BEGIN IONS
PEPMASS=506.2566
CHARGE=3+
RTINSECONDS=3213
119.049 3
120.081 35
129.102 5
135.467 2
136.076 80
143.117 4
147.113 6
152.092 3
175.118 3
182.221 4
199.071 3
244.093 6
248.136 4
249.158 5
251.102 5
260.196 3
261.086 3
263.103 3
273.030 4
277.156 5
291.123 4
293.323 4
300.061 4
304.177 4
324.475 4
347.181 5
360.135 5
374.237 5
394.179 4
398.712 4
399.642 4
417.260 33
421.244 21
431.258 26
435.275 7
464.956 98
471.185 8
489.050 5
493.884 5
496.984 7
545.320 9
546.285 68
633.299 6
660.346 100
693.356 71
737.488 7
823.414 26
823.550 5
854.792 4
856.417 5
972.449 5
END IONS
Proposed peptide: RFLQDYFDGNLK via the M+1 peak (confidence 90%)
Mods: none; Elemental formula: C70H102N18O20; Monoisotopic mass: 1514.7518 Da; Share of listed intensity explained: 65%; Cleavages seen: 10 of 11; Protein's organism: Homo sapiens; Precursor neutral mass: 1515.748 Da (M+1 peak); Order taken from the database: R1-F2
Fragment annotation: 120.081 [imm F], 129.102 [y1-18], 136.076 [imm Y], 147.113 [y1], 244.093 [internal QD], 260.196 [y2], 263.103 [internal FD], 304.177 [b2], 347.181 [y6^2], 374.237 [y3], 417.260 [b3], 431.258 [y4], 545.320 [b4], 546.285 [y5], 660.346 [b5], 693.356 [y6], 823.414 [b6], 856.417 [y7]

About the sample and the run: Species sampled: Homo sapiens. Fragmentation method: HCD.